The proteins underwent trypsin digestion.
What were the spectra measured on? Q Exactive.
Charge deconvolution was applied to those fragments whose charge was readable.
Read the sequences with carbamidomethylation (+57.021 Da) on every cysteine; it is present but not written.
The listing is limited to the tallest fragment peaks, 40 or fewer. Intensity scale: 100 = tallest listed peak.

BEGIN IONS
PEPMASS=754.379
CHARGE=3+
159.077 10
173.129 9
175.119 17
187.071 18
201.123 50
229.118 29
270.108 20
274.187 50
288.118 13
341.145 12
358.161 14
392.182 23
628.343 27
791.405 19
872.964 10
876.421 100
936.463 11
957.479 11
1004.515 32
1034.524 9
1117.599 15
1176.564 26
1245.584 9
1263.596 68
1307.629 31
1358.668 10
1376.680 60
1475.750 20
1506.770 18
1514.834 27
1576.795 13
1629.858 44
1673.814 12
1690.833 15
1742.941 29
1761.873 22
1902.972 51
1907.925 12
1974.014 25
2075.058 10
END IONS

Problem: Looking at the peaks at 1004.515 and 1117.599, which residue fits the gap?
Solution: The gap equals 113.084 and corresponds to leucine or isoleucine (L/I), which has a residue mass of 113.084.

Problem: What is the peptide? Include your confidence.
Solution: GETACIDGQVLLKPGFGEDVR 99%

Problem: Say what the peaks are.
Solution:
* 876.421 = y8
* 1902.972 = y17
* 201.123 = int(ID-CO)
* 274.187 = y2
* 1629.858 = y15
* 1004.515 = y9
* 229.118 = int(ID)
* 1742.941 = y16
* 1514.834 = y14
* 1974.014 = y18
* 270.108 = b3-H2O
* 187.071 = b2
* 175.119 = y1
* 1117.599 = y10
* 288.118 = b3
* 341.145 = b4-H2O
* 159.077 = a2
* 2075.058 = y19

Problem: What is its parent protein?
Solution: Multifunctional protein CAD (NEMVEDRAFT_v1g189113, A7SF31), residues 1799 to 1819.

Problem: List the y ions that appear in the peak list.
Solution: y1, y2, y8, y9, y10, y14, y15, y16, y17, y18 and y19.

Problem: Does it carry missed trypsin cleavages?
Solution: The peptide contains none.